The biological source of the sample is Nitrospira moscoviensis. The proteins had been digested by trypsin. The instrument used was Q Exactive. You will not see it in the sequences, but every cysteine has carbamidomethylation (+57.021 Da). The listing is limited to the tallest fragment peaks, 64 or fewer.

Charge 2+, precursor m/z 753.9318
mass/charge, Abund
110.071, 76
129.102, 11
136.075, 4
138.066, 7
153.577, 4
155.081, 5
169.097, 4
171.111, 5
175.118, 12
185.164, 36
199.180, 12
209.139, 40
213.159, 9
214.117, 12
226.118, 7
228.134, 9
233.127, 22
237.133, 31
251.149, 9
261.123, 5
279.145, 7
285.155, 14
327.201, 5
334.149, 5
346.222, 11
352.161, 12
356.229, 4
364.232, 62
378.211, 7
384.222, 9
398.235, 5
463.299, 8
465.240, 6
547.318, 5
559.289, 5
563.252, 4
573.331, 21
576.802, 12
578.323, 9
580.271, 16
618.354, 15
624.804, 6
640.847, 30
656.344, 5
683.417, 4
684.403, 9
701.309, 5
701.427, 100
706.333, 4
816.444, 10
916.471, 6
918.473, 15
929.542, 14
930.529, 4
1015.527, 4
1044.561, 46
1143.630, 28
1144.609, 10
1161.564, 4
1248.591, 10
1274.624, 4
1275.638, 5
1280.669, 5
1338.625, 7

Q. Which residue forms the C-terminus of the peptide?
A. K, that is, lysine.

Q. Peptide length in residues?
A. Peptide length = 13 residues.

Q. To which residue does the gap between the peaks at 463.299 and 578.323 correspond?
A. The step is 115.024; aspartate (D) has residue mass 115.027 and matches it.

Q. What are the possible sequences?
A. IIHVDIDPTSIRK, 0.99

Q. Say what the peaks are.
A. 701.427: y6 | 816.444: y7 | 929.542: y8 | 1044.561: y9 | 1143.630: y10 | 640.847: y11 2+ | 364.232: b3 | 463.299: b4 | 578.323: b5 | 129.102: y1-H2O | 683.417: y6-H2O | 684.403: y6-NH3 | 346.222: b3-H2O | 199.180: a2 | 209.139: int. HV-CO | 237.133: int. HV | 251.149: int. IH | 352.161: int. HVD | 465.240: int. IHVD | 110.071: immonium H

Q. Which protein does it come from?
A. Acetolactate synthase (ilvI, A0A0K2G8J7), residues 297 to 309.

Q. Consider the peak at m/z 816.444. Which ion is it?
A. The peak at m/z 816.444 is the ion y7, which here means the last 7 residues (DPTSIRK), charge 1+.

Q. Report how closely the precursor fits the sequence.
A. The computed m/z is 753.9356; the error is therefore -5.0 ppm.

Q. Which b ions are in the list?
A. b3, b4 and b5.